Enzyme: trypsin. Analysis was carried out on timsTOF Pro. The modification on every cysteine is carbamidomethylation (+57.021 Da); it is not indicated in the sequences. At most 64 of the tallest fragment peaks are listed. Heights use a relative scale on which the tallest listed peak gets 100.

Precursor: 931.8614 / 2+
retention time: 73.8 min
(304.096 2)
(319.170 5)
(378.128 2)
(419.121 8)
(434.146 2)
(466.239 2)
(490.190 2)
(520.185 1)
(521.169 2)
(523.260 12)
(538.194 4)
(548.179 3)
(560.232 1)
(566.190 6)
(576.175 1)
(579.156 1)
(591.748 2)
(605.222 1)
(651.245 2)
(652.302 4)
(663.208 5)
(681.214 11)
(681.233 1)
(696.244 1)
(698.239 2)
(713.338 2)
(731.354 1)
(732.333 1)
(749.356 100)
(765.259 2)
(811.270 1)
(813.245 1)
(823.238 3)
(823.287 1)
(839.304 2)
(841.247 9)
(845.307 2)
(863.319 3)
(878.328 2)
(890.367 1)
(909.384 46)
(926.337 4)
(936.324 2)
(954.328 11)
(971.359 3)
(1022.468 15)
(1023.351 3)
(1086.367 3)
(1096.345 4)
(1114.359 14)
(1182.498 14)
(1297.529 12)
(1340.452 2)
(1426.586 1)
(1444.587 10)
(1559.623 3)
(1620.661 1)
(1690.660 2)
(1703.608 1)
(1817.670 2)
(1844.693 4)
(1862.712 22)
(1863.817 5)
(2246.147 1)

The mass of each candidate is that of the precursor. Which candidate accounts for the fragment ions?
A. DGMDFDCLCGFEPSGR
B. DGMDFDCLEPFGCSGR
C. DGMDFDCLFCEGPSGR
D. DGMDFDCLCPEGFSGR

D.

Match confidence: firm
Fragment ions: 304.096 = b_3; 319.170 = y_3; 378.128 = internal DFD; 419.121 = b_4; 466.239 = y_4; 523.260 = y_5; 538.194 = a_5; 548.179 = b_5-H2O; 566.190 = b_5; 591.748 = y_10 2+; 652.302 = y_6; 663.208 = b_6-H2O; 681.214 = b_6; 732.333 = y_7-NH3; 749.356 = y_7; 823.238 = b_7-H2O; 841.247 = b_7; 909.384 = y_8; 926.337 = a_8; 936.324 = b_8-H2O; 954.328 = b_8; 1022.468 = y_9; 1086.367 = a_9; 1096.345 = b_9-H2O; 1114.359 = b_9; 1182.498 = y_10; 1297.529 = y_11; 1340.452 = b_11; 1426.586 = y_12-H2O; 1444.587 = y_12; 1559.623 = y_13; 1690.660 = y_14; 1862.712 = precursor